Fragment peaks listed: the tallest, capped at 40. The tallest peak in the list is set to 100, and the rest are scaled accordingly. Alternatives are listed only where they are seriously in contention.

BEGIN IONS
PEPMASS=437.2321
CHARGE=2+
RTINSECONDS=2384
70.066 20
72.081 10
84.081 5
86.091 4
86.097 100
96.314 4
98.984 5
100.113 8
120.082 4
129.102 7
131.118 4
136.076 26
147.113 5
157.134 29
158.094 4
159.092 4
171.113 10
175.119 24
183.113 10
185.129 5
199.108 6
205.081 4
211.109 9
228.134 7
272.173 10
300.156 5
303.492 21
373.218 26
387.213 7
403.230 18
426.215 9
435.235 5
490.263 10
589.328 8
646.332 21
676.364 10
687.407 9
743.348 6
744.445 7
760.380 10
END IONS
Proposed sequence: LNGWLDR (prob. 98%)
PTMs: none; Error: -0.9 ppm; Share of listed intensity explained: 41%; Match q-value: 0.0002; Measured neutral mass: 872.450 Da; Residues the ladder does not order: G3-W4, L5-D6
Peak identities:
- 86.097: imm(L/I)
- 175.119: y1
- 646.332: y5
- 403.230: y3
- 760.380: y6
- 211.109: b2-NH3
- 228.134: b2
- 743.348: y6-NH3
- 159.092: imm(W)
- 158.094: y1-NH3

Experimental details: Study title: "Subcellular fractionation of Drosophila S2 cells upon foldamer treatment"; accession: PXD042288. organism=Drosophila melanogaster. The proteins underwent trypsin digestion. MS/MS on Q Exactive HF, fragmentation by HCD.